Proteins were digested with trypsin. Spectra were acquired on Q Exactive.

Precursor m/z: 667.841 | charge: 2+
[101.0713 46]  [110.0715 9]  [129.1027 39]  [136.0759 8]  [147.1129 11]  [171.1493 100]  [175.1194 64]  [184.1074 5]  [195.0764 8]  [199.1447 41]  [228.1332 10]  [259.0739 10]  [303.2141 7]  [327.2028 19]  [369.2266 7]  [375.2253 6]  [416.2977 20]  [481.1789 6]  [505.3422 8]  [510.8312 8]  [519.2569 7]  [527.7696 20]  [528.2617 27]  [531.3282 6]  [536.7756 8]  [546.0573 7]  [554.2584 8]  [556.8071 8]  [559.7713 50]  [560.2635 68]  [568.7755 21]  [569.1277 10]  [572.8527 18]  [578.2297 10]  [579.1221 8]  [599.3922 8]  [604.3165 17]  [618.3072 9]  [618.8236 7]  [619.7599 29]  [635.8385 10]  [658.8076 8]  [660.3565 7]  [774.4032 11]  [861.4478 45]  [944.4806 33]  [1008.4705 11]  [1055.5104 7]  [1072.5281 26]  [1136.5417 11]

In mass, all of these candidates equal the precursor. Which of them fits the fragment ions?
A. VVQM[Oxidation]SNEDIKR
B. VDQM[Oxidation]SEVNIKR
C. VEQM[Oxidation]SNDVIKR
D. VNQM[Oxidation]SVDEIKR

Answer A: VVQM[Oxidation]SNEDIKR. Compare the matched b and y ions: 13 for A, 4 for B, 4 for C and 5 for D.

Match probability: 99%
Fragment annotation: 175.1194 = y1, 303.2141 = y2, 416.2977 = y3, 531.3282 = y4, 660.3565 = y5, 774.4032 = y6, 861.4478 = y7, 1008.4705 = y8, 1136.5417 = y9, 568.7755 = y9++, 618.3072 = y10++, 199.1447 = b2, 327.2028 = b3, 944.4806 = y8-CH4SO, 536.7756 = y9-CH4SO++, 559.7713 = y9-H2O++, 560.2635 = y9-NH3++, 171.1493 = a2, 635.8385 = parent-CH4SO++, 228.1332 = int(VQ), 101.0713 = imm(Q)